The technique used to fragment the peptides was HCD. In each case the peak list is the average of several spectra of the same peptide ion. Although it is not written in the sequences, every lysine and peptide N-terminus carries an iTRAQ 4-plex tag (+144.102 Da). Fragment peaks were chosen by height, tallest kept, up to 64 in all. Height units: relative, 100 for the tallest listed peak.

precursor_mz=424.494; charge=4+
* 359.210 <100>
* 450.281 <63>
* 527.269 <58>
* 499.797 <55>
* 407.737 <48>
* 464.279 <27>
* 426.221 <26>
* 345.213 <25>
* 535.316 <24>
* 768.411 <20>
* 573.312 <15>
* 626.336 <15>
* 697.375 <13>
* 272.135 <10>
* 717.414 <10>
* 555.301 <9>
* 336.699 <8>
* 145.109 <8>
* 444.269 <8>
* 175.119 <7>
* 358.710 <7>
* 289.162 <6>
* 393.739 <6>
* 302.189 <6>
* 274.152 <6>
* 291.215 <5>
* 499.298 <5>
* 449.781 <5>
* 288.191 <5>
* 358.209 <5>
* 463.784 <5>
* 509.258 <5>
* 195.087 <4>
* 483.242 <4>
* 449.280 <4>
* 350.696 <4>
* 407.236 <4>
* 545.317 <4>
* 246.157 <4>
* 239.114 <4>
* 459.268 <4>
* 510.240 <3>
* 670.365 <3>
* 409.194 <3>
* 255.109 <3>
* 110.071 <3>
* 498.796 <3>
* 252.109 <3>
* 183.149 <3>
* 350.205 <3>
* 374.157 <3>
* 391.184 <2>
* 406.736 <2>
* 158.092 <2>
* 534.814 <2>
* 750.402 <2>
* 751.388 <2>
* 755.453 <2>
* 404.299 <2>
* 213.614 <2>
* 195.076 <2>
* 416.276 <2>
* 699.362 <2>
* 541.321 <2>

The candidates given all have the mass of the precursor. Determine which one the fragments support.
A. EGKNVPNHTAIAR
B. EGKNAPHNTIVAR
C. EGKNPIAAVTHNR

C: EGKNPIAAVTHNR. b and y ions matched to peaks: 6 for A, 7 for B and 16 for C.

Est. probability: 99%
Annotated peaks:
imm(H)	110.071
whole tag	145.109
y1-NH3	158.092
y1	175.119
y3 2+	213.614
int(TH)	239.114
a1	246.157
int(HN)	252.109
y2-NH3	272.135
b1	274.152
y2	289.162
b3 2+	302.189
b4-H2O 2+	350.205
b4-NH3 2+	350.696
b4 2+	359.210
b5 2+	407.737
y3-NH3	409.194
y3	426.221
int(GKN)	444.269
b6 2+	464.279
b7 2+	499.797
y4-H2O	509.258
y4-NH3	510.240
y4	527.269
b8 2+	535.316
int(GKNP)	541.321
y5	626.336
y6	697.375
b4	717.414
y7-H2O	750.402
y7-NH3	751.388
y7	768.411